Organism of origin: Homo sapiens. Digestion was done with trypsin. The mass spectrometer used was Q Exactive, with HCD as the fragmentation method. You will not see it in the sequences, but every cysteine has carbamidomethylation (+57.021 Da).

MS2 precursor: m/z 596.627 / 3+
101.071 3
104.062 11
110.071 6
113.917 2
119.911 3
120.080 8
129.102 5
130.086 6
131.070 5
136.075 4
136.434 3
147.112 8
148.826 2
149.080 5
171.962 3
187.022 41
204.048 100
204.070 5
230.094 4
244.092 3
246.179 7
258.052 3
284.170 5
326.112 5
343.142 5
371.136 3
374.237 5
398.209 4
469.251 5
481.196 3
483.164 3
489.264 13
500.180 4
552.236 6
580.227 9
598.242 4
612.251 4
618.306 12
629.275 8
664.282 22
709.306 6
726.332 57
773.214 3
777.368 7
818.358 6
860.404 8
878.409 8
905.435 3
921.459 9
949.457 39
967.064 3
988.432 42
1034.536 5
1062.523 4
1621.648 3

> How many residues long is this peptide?
15 residues.

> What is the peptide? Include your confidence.
MRNFDLTAIPCANHK
Match probability: 0.99
Close rivals: n/a

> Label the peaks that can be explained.
147.112 (y1+), 284.170 (y2+), 398.209 (y3+), 469.251 (y4+), 629.275 (y5+), 726.332 (y6+), 664.282 (b5+), 777.368 (b6+), 878.409 (b7+), 949.457 (b8+), 1062.523 (b9+), 129.102 (y1-H2O+), 130.086 (y1-NH3+), 612.251 (y5-NH3+), 709.306 (y6-NH3+), 860.404 (b7-H2O+), 921.459 (a8+), 1034.536 (a9+), 580.227 (int. PCANH), 110.071 (imm. H), 120.080 (imm. F)

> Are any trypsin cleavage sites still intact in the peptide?
1 missed: after R2.

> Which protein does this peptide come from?
Acetyl-CoA carboxylase 1 (ACACA, Q13085), residues 1386 to 1400.

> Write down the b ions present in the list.
b5, b6, b7, b8 and b9.